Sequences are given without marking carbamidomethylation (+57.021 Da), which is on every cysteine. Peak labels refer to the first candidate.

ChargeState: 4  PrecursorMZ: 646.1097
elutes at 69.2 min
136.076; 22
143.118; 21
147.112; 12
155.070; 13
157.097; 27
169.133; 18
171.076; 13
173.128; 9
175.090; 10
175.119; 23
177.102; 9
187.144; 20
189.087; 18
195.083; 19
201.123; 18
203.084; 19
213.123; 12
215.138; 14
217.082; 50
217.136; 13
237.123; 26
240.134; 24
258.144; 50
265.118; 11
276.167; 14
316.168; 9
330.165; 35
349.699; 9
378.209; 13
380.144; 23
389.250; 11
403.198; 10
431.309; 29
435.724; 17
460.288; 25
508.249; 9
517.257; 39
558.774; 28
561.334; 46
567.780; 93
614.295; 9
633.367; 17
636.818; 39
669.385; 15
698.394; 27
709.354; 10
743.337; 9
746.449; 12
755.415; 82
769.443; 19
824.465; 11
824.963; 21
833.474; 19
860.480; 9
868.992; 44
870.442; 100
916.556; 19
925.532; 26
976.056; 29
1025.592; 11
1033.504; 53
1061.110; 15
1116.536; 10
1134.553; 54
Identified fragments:
217.08  b2
868.99  y16 2+
330.17  b3
431.31  y3
976.06  y18 2+
925.53  y17 2+
824.96  y15-NH3 2+
833.47  y15 2+
769.44  y14 2+
916.56  y8
189.09  a2
633.37  y5
1061.11  y20 2+
669.39  y12 2+
746.45  y6
147.11  y1
1025.59  y19 2+
824.47  y15-H2O 2+
403.20  int MAVT
316.17  int LMA
860.48  y16-NH3 2+
ID: TDLMAVTLAQSLAHNVGIISDKRK
Chance of being right: 99%
Precursor mass error: +1.5 ppm
Explained intensity: 28%
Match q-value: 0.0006
Order not shown by the fragments: T1-D2, S11-L12, A13-V16, G17-I18, S20-D21, K22-R23

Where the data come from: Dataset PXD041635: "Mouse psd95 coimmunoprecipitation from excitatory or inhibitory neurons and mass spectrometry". organism=Mus musculus. GFP nanobody immunoisolation; DTT reduction, IAA alkylation, TCA/acetone precipitation, trypsin/LysC digestion, HLB desalting; 20% of peptides analysed by nano-LC-MS/MS on a Q Exactive Plus with an 85 min gradient. Enzyme used for proteolysis: trypsin. For these spectra the fragmentation method was HCD.